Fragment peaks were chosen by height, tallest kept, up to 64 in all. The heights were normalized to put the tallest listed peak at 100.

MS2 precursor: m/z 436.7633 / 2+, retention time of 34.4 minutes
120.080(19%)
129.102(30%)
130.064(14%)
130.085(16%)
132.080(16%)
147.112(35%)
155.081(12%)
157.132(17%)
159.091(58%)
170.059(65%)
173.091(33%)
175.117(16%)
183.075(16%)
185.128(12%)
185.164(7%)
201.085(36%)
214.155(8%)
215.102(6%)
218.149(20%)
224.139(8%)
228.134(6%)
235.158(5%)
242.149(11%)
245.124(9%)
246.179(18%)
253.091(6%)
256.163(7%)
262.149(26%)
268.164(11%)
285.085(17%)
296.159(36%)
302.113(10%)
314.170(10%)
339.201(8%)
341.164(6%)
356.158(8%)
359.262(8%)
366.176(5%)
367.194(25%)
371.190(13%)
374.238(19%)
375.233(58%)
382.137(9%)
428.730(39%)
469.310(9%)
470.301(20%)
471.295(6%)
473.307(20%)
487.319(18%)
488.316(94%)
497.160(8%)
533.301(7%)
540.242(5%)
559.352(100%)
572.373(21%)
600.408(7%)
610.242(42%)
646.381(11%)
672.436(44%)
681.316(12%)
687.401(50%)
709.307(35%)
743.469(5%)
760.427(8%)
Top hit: EALALISR
Conf.: 0.99
Elemental formula: C38H69N11O12
Error: -0.8 ppm
Protein match: non-specific serine/threonine protein kinase (CELE_W04B5.5, Q9UA62)
Observed mass: 871.512 Da
Order taken from the database: none
Peak identities:
a2: 173.091
y1: 175.117
b2-H2O: 183.075
b2: 201.085
y2-NH3: 245.124
ALA internal: 256.163
y2: 262.149
b3-H2O: 296.159
b3: 314.170
b4-H2O: 367.194
y3: 375.233
y4-H2O: 470.301
y4: 488.316
y5: 559.352
y6: 672.436
y7: 743.469

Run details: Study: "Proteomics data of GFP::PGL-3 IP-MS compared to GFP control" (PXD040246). Organism of origin: Caenorhabditis elegans. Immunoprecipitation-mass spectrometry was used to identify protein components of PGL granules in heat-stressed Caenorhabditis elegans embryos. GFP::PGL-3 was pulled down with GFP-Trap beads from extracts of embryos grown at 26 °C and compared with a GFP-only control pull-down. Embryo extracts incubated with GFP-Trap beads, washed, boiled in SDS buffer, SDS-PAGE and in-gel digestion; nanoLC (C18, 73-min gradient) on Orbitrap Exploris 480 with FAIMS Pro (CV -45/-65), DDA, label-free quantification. The digest was prepared with trypsin. MS instrument: Orbitrap Exploris 480 | fragmentation: HCD.